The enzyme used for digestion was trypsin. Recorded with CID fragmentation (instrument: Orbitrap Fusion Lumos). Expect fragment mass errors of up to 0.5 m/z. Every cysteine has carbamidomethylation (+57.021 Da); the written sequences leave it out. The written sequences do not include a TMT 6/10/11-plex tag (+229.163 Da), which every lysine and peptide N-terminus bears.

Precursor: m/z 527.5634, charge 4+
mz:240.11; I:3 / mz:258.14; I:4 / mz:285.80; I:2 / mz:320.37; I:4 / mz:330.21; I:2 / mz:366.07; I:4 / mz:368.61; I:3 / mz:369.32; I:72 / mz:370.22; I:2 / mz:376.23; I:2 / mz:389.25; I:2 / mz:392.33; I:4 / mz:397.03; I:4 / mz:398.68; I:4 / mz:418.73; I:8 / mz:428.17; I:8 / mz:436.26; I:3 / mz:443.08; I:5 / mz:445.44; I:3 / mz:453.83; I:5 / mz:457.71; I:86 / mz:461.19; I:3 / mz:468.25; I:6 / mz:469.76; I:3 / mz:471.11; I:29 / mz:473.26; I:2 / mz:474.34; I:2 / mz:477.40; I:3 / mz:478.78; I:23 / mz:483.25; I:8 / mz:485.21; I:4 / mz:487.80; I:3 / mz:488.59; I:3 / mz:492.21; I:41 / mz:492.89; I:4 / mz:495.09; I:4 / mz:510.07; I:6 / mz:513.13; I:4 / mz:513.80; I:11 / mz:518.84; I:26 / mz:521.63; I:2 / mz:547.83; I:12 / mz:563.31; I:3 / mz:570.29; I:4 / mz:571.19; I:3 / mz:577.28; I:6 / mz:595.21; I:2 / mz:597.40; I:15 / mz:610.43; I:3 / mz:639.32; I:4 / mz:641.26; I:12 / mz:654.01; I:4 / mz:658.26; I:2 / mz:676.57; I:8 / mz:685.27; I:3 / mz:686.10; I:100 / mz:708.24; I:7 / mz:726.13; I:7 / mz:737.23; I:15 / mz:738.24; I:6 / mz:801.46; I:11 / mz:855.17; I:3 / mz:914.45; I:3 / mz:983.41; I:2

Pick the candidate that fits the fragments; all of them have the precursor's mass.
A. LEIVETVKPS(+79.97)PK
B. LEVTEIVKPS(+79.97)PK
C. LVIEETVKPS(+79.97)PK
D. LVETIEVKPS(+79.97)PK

Best fit: B
The b and y ion matches total 10 for A, 16 for B, 10 for C and 13 for D.

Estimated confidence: 99%
Annotated peaks:
- 369.32: y4(2+)
- 376.23: y1
- 457.71: b6(2+)
- 473.26: y2
- 547.83: y5(2+)
- 597.40: y6(2+)
- 639.32: y4-H3PO4
- 654.01: y7(2+)
- 686.10: b8(2+)
- 737.23: y4
- 738.24: y4 13C
- 801.46: b5
- 914.45: b6